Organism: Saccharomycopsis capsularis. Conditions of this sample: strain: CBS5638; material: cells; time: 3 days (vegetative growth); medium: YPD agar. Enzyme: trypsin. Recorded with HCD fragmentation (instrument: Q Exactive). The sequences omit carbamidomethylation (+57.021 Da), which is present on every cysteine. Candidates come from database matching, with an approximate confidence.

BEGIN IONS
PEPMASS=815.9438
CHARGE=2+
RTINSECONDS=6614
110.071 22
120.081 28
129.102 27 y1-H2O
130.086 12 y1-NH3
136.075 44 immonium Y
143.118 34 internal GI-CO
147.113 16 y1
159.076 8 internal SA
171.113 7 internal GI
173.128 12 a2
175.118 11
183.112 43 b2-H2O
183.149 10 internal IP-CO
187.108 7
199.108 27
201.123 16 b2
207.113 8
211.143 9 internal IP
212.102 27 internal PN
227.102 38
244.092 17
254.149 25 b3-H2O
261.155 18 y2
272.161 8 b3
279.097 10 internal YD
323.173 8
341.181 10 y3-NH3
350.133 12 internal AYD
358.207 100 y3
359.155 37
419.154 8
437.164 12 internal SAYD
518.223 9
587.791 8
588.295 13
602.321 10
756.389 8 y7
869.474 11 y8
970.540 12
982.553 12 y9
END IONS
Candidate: ISAYDVILNNGIPNK
Probability: 99%
Mods: none | Molecular formula: C73H119N19O23 | Mass error: +0.3 ppm | Share of listed intensity explained: 65% | Source protein: Phosphoribosylaminoimidazole-succinocarboxamide synthase (DASC09_030800, A0AAV5QLB7) | Protein positions: 42-56 | Neutral mass: 1629.873 Da | Order taken from the database: I1-S2, Y4-V6, N9-I12